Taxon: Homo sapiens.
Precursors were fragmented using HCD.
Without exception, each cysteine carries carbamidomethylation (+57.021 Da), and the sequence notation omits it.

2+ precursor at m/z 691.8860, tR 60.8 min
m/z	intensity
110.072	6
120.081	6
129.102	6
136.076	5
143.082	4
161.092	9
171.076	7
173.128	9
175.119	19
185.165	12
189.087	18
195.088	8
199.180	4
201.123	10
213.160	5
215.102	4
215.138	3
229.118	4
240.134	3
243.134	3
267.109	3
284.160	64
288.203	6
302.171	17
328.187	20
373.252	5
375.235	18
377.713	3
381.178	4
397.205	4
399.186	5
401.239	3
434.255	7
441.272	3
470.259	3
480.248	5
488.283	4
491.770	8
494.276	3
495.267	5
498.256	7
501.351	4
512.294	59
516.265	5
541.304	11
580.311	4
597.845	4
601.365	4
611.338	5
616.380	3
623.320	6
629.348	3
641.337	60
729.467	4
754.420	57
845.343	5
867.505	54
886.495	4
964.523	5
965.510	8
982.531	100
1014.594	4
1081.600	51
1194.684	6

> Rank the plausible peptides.
TSIVDLIEHSIR, confident

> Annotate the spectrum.
982.531 y8, 284.160 b3-H2O, 641.337 y5, 512.294 y4, 754.420 y6, 867.505 y7, 1081.600 y9, 328.187 internal IVD, 175.119 y1, 375.235 y3, 189.087 b2, 302.171 b3, 185.165 internal IV-CO, 541.304 y9^2, 201.123 internal SI, 161.092 a2, 173.128 internal SI-CO, 965.510 y8-NH3, 491.770 y8^2, 171.076 b2-H2O, 498.256 b5-H2O, 434.255 y7^2, 110.072 imm(H), 288.203 y2, 623.320 y5-H2O, 1194.684 y10, 611.338 b6-H2O, 964.523 y8-H2O, 213.160 internal IV, 516.265 b5, 495.267 y4-NH3, 215.102 internal VD, 597.845 y10^2, 229.118 internal DL, 401.239 b4, 377.713 y6^2, 215.138 internal IE-CO, 441.272 internal IVDL, 629.348 b6, 267.109 internal EH, 243.134 internal IE

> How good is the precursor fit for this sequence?
Calc. m/z 691.8855, error +0.7 ppm.